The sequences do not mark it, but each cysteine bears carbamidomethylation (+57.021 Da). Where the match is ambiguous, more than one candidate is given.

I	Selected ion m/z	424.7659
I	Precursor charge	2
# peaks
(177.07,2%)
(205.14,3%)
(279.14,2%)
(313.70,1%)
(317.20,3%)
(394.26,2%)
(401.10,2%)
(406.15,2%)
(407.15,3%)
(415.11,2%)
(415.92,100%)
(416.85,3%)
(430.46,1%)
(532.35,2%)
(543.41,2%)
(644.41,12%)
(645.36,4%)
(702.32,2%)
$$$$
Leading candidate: GFTLIGLK
Chance of being right: 99%
Modifications: none; Calculated mass: 847.5167 Da; Matched intensity: 87%; Backbone bonds with an ion: 4 of 7; Neutral mass: 847.517 Da
Fragment matches: 317.20 is y3, 543.41 is y5, 644.41 is y6, 205.14 is b2, 532.35 is b5, 702.32 is b7, 415.92 is parent-H2O++, 645.36 is y6 isotope

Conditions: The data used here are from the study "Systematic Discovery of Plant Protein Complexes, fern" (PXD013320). Sample from Ceratopteris richardii. Recorded for this sample: run type: fraction series; material: frond extract; extract: native extract, size exclusion chromatography. Proteolysis was carried out with trypsin. Measured on Orbitrap Fusion. Fragments were measured at unit resolution, so match them within 0.5 m/z.